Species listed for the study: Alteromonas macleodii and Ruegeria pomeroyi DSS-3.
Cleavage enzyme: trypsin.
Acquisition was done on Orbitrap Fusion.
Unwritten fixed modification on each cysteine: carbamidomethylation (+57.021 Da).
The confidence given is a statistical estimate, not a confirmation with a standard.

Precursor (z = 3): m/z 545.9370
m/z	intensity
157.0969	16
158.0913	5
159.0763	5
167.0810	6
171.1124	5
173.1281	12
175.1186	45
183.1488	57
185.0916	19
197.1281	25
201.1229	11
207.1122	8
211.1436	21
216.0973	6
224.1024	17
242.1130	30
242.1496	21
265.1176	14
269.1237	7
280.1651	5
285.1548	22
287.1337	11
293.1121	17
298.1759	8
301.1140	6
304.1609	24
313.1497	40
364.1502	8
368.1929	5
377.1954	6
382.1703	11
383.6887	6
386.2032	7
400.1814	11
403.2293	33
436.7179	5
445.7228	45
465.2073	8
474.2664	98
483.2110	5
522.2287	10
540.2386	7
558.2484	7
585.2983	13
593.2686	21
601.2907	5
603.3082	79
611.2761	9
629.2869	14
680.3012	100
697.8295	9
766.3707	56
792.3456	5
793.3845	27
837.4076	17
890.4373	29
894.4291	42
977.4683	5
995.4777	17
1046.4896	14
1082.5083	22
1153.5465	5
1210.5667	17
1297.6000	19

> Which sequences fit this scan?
{"AAVPSGASTGAYEAVER": "confident, 99%"}

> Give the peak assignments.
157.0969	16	int PS-CO
158.0913	5	y_1-NH3
159.0763	5	int AS
167.0810	6	int PS-H2O
171.1124	5	int AV
173.1281	12	?
175.1186	45	y_1
183.1488	57	?
185.0916	19	int PS
197.1281	25	int VP
201.1229	11	?
207.1122	8	?
211.1436	21	?
216.0973	6	int SGA
224.1024	17	int PSG-H2O
242.1130	30	int PSG
242.1496	21	b_3
265.1176	14	int YE-CO
269.1237	7	?
280.1651	5	?
285.1548	22	?
287.1337	11	y_2-NH3
293.1121	17	int YE
298.1759	8	?
301.1140	6	?
304.1609	24	y_2
313.1497	40	int PSGA
364.1502	8	int AYE
368.1929	5	?
377.1954	6	?
382.1703	11	?
383.6887	6	y_6²⁺
386.2032	7	y_3-NH3
400.1814	11	int PSGAS
403.2293	33	y_3
436.7179	5	?
445.7228	45	?
465.2073	8	?
474.2664	98	y_4
483.2110	5	?
522.2287	10	?
540.2386	7	?
558.2484	7	?
585.2983	13	y_5-H2O
593.2686	21	?
601.2907	5	?
603.3082	79	y_5
611.2761	9	?
629.2869	14	?
680.3012	100	?
697.8295	9	y_14²⁺
766.3707	56	y_6
792.3456	5	?
793.3845	27	?
837.4076	17	y_7
890.4373	29	?
894.4291	42	y_8
977.4683	5	y_9-H2O
995.4777	17	y_9
1046.4896	14	?
1082.5083	22	y_10
1153.5465	5	y_11
1210.5667	17	y_12
1297.6000	19	y_13

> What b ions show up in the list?
b3.